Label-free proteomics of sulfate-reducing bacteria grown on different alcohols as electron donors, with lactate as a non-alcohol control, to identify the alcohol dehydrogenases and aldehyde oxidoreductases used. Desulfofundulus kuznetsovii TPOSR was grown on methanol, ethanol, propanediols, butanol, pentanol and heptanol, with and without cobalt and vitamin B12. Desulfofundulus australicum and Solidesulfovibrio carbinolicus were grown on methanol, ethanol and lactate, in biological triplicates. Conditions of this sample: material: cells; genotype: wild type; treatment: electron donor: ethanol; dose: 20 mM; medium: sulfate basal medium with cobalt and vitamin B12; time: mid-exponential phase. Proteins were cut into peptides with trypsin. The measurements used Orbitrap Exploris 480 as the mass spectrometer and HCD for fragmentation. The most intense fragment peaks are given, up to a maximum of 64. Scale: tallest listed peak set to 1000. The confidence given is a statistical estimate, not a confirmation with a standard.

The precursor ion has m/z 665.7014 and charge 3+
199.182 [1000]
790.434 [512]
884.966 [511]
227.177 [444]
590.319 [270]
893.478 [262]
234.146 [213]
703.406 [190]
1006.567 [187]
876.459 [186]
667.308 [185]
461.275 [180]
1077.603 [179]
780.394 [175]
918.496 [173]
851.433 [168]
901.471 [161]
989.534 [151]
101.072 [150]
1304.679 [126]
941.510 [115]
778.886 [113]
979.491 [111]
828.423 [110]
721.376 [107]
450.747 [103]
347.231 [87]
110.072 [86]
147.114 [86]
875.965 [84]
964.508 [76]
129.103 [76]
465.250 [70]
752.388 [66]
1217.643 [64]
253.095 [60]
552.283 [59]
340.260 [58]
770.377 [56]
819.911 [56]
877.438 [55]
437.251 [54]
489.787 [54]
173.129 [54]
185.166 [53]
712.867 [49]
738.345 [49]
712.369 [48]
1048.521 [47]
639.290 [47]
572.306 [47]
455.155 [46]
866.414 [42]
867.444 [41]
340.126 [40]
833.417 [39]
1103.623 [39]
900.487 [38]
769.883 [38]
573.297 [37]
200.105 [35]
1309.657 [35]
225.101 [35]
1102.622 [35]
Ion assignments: y1 147.114, y2 234.146, y3 347.231, y4 461.275, y5 590.319, y6 703.406, y7 790.434, y8 918.496, y9 989.534, y10 1102.622, y11 1217.643, y12 1304.679, y13^2 721.376, y14^2 778.886, y15^2 828.423, y16^2 884.966, y17^2 941.510, b2 227.177, b3 340.260, b8 893.478, b9 1006.567, b10 1077.603, y1-18 129.103, y5-18 572.306, y5-17 573.297, y8-18 900.487, y8-17 901.471, y8-18^2 450.747, y13-18^2 712.369, y13-17^2 712.867, y14-18^2 769.883, y14-17^2 770.377, y15-17^2 819.911, y16-18^2 875.965, y16-17^2 876.459, a2 199.182, AQ internal 200.105, HS internal 225.101, DH internal 253.095, DHS internal 340.126, DHSD internal 455.155, LVDH internal 465.250, imm Q 101.072, imm H 110.072, y10 isotope 1103.623
Potential peptides:
- IILVDHSDLAQSLENLSK: 99%
Mods: none; Molecular formula: C87H147N23O30; Precursor error: +7.0 ppm; Bonds covered: 17 of 17; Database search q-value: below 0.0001; Protein: inorganic diphosphatase (C3Y92_11915, A0A4P6HRG7); Position in protein: 69-86; Residues the ladder does not order: none